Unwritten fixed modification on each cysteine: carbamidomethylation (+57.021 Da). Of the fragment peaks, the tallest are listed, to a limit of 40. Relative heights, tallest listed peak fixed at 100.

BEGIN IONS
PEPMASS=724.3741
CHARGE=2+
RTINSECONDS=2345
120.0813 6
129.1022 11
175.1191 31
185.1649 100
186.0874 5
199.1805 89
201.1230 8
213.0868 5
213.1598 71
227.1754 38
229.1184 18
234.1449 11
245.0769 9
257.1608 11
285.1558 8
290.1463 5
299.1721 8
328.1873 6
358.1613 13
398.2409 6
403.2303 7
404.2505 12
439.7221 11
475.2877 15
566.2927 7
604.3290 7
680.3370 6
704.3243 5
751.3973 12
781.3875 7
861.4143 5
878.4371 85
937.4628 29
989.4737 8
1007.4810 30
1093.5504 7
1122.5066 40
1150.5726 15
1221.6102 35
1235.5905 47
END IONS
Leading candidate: LVLDEPTNYLDR (weak, 50%); IVLDEPTNYLDR (weak, 50%)
Leucine and isoleucine cannot be told apart here.
Peaks accounted for, assuming the first:
175.12	y1
185.16	a2
201.12	int(LD-CO)
213.16	b2
229.12	int(LD)
245.08	int(DE)
290.15	y2
328.19	int(VLD)
358.16	int(LDE)
403.23	y3
439.72	y7++
566.29	y4
680.34	y5
704.32	int(PTNYLD)
781.39	y6
861.41	y7-NH3
878.44	y7
989.47	y8-H2O
1007.48	y8
1122.51	y9
1235.59	y10

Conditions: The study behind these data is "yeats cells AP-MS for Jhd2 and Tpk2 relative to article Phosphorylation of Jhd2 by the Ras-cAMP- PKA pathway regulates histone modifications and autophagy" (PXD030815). Material from Saccharomyces cerevisiae was analysed. Conditions of this sample: material: affinity-purified protein complexes from cell lysate; medium: YPD rich medium; time: grown to OD600 1.0; extract: anti-FLAG or IgG bead affinity purification, on-bead trypsin digest. Cleaved with trypsin. MS/MS on Q Exactive HF, fragmentation by HCD.